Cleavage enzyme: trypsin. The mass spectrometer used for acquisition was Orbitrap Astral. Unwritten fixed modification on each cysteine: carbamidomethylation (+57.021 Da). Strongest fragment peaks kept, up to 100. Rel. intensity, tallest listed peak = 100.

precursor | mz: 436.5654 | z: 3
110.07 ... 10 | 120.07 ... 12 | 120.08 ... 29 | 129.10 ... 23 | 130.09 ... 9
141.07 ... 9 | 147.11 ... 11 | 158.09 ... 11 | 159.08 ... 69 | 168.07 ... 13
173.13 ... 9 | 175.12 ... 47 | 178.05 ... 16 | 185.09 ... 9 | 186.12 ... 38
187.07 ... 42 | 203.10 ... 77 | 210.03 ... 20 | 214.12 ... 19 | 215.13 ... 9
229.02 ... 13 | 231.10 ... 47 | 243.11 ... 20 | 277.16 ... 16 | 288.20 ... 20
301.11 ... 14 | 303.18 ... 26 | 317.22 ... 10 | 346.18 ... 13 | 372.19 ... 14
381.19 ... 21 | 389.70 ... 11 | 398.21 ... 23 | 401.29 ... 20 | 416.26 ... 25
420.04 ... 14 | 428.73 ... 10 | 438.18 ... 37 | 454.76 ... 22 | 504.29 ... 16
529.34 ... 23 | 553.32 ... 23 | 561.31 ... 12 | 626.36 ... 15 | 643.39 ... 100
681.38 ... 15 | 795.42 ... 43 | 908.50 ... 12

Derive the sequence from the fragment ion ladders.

Precursor record: m/z 436.5654 | charge 3+ | neutral mass 1306.674 Da.

In the y series, reading runs from the C-terminus and begins at water plus a proton (19.018):
y1 175.12: +156.10 = R
y2 303.18: +128.06 = Q
y3 416.26: +113.08 = L/I
y4 553.32: +137.06 = H
y5 681.38: +128.06 = Q
y6 795.42: +114.04 = N
y7 908.50: +113.08 = L/I
From the last y ion up to MH+: 399.18 = a stretch that the mass alone does not identify

Here is the b series, read from the N-terminus and starting from a proton (1.007):
b? 187.07: +186.06 = a mass that would fit W, or A + D, or E + G
b? 301.11: +114.04 = N

b 301.11 plus y 908.50 differs from the neutral mass plus two protons by 99.08 = V

Putting the steps together: <186.06>NVLNQHLQR. This is not a full sequence. Any L could be I.

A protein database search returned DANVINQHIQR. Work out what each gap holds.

- DA: calculated 186.064, observed 186.06
The peptide's calculated mass is 1306.674 Da.

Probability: 99%
Annotation: 110.07 is imm. H, 158.09 is y1-NH3, 159.08 is a2, 175.12 is y1, 187.07 is b2, 277.16 is y4++, 301.11 is b3, 303.18 is y2, 389.70 is y6-NH3++, 398.21 is y6++, 416.26 is y3, 454.76 is y7++, 504.29 is y8++, 553.32 is y4, 561.31 is y9++, 681.38 is y5, 795.42 is y6, 908.50 is y7